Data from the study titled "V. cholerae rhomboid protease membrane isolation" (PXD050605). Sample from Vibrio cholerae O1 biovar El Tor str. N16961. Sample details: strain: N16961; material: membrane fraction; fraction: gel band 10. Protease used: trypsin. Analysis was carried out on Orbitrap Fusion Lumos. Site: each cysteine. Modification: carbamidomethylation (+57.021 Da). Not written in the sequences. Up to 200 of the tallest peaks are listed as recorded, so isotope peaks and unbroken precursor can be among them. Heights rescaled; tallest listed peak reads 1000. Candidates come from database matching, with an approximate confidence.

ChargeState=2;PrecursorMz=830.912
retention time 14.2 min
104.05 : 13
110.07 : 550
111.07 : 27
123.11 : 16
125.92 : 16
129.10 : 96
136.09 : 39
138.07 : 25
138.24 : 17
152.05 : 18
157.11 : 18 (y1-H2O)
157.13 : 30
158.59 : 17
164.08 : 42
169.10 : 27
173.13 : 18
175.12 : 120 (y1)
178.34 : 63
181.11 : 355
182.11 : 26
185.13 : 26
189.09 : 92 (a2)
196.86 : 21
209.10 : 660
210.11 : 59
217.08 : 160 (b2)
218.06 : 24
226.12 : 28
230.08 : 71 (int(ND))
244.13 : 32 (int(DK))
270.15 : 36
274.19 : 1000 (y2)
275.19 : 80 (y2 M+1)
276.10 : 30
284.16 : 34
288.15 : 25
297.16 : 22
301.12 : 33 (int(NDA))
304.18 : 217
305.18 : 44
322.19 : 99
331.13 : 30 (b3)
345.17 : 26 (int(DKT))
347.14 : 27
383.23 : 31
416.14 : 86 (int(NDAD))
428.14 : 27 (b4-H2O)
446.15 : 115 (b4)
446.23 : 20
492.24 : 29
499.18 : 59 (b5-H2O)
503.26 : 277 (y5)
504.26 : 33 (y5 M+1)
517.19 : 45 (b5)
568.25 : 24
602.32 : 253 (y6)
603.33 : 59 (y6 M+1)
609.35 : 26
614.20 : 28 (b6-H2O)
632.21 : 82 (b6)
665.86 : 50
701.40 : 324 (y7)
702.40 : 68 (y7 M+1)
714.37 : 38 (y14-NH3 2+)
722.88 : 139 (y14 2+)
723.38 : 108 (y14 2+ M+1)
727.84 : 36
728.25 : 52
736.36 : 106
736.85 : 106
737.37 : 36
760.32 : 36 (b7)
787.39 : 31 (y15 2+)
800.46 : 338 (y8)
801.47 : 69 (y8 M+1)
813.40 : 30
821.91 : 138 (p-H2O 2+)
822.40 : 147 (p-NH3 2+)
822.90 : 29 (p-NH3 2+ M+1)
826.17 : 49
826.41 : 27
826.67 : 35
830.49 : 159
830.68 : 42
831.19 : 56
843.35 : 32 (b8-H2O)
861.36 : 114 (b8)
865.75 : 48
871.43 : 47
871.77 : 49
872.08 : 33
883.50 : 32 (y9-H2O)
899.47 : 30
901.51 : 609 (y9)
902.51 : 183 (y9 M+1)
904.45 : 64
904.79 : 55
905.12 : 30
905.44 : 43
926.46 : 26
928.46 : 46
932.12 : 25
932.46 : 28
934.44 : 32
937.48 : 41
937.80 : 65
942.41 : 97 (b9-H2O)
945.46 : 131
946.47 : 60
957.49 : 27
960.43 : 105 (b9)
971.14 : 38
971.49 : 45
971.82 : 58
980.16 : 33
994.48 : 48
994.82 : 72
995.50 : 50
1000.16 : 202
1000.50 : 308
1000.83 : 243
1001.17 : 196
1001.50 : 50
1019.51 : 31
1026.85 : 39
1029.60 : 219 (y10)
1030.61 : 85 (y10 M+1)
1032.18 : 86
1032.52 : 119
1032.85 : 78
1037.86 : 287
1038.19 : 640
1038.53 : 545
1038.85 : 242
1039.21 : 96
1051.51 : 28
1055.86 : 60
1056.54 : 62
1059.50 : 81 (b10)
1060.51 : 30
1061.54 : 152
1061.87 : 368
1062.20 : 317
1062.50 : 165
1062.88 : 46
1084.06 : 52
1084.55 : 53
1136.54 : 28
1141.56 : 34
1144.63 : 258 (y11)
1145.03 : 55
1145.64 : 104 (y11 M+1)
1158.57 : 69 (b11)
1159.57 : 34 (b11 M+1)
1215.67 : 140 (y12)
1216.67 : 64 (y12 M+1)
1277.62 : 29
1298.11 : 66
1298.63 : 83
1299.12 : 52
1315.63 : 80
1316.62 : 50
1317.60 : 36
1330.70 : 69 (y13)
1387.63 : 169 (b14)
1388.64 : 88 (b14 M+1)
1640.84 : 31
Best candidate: SENDADKTVVVGGDVR
ID confidence: near certain
PTMs: none | Calculated monoisotopic mass: 1659.8064 Da | Backbone bonds with an ion: 13 of 15 | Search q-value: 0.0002 | From protein: Phosphomannomutase (rfbB, Q06951) | Position in protein: 38-53 | Species: Vibrio cholerae | Residues whose order the peaks leave open: G12-D14